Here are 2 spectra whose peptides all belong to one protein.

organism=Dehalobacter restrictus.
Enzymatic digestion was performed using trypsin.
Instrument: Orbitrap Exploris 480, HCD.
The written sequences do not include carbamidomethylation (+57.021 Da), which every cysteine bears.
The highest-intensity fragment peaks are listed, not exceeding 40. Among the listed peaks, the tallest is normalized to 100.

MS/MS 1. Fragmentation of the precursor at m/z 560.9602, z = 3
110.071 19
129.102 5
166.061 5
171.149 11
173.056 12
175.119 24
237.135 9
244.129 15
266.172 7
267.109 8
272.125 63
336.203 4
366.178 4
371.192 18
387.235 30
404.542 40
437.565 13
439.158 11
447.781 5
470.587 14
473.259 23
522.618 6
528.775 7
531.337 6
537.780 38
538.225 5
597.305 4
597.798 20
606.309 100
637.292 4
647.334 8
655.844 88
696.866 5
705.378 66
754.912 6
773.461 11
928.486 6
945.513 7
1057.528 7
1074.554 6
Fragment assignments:
ion	m/z
y1	175.119
y4	531.337
y4²⁺	266.172
y6	773.461
y6²⁺	387.235
y8	945.513
y8²⁺	473.259
y9	1074.554
y9²⁺	537.780
y10²⁺	606.309
y11²⁺	655.844
y12²⁺	705.378
y12³⁺	470.587
y13²⁺	754.912
y14³⁺	522.618
b2	173.056
b3	272.125
b4	371.192
y8-NH3	928.486
y9-NH3	1057.528
y9-H2O²⁺	528.775
y10-H2O²⁺	597.305
y10-NH3²⁺	597.798
y11-NH3²⁺	647.334
y12-NH3²⁺	696.866
a3	244.129
internal VH	237.135
internal HE	267.109
internal VVH	336.203
internal VHE	366.178
internal HEGD	439.158
imm H	110.071
Best match: DGVVVHEGDLESLRR (99%)

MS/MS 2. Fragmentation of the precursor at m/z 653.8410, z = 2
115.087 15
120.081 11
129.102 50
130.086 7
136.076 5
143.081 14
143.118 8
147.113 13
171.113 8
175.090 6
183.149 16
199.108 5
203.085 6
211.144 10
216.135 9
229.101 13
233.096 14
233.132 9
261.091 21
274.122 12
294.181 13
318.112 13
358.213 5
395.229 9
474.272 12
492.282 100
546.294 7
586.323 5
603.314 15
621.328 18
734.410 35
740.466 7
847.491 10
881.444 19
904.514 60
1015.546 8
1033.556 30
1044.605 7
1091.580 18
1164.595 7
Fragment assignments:
ion	m/z
y1	147.113
y2	294.181
y3	395.229
y4	492.282
y5	621.328
y6	734.410
y7	847.491
y8	904.514
y9	1033.556
y10	1164.595
b2	143.081
b3	274.122
y1-H2O	129.102
y1-NH3	130.086
y4-H2O	474.272
y5-H2O	603.314
y9-H2O	1015.546
a2	115.087
internal GL-CO	143.118
internal GL	171.113
internal AM-CO	175.090
internal PT	199.108
internal AM	203.085
internal ME-CO	233.096
internal ME	261.091
internal MEG	318.112
imm F	120.081
Best match: AAMEGLLEPTFK (99%)

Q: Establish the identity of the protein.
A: Translation initiation factor IF-2 (infB, A0A857DH42).

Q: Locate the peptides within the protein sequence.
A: AAMEGLLEPTFK (937-948), DGVVVHEGDLESLRR (990-1004).

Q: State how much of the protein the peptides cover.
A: covered=27; length=1046 residues; coverage=3%